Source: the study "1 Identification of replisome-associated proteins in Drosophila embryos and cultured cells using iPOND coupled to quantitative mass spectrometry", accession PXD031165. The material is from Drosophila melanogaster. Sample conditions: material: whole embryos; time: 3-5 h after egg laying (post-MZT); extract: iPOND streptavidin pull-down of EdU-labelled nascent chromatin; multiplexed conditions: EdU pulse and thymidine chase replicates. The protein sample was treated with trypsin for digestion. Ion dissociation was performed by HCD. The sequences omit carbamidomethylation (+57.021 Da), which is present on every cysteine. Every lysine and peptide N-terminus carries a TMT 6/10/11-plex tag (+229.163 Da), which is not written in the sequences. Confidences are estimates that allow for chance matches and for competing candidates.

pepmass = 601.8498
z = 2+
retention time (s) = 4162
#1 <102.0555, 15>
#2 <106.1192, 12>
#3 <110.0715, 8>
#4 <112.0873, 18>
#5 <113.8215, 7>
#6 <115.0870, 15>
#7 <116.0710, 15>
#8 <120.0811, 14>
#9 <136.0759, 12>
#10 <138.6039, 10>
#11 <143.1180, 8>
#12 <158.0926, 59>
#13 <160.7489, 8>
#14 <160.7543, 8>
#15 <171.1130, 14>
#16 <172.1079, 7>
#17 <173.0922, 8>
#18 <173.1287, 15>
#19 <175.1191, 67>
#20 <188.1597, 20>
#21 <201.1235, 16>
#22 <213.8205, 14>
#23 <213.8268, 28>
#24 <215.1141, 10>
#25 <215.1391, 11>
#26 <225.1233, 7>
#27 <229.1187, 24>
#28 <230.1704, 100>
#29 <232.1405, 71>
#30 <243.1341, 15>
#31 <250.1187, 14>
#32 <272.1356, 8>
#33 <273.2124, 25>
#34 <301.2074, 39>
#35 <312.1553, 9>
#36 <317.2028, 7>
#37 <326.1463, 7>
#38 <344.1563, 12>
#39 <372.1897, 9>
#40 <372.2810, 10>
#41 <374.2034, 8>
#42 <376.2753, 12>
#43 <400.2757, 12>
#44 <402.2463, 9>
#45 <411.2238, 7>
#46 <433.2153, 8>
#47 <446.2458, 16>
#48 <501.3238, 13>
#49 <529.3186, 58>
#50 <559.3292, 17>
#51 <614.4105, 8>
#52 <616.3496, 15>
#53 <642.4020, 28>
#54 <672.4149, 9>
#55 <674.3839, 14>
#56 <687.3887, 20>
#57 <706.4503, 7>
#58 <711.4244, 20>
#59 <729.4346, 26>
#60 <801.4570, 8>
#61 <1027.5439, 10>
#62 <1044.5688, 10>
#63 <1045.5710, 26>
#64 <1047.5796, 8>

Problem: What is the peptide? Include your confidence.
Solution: AVEISIEGR [firm, 99%]

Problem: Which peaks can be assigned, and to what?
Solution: 102.0555 is Imm-E; 112.0873 is Imm-R-NH3; 158.0926 is y1-NH3; 173.1287 is internal IS-CO; 175.1191 is y1; 201.1235 is internal IS; 215.1141 is y2-NH3; 215.1391 is internal EI-CO; 225.1233 is internal EI-H2O; 229.1187 is internal VE; 230.1704 is tag ion; 232.1405 is y2; 243.1341 is internal EI; 273.2124 is a1; 301.2074 is b1; 344.1563 is y3-NH3; 372.2810 is a2; 400.2757 is b2; 501.3238 is a3; 529.3186 is b3; 614.4105 is a4; 642.4020 is b4; 674.3839 is y6; 711.4244 is b5-H2O; 729.4346 is b5

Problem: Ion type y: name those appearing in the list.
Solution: y1, y2 and y6.

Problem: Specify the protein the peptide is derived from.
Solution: Uncharacterized protein, isoform B (Dmel\CG9915, A8JV07), residues 808 to 816; number of other genes with the same peptide: 2.

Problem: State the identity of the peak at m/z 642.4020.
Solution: The peak at m/z 642.4020 is the ion b4, which here means the first 4 residues (AVEI), charge 1+.

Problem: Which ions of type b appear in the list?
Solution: b1, b2, b3, b4 and b5.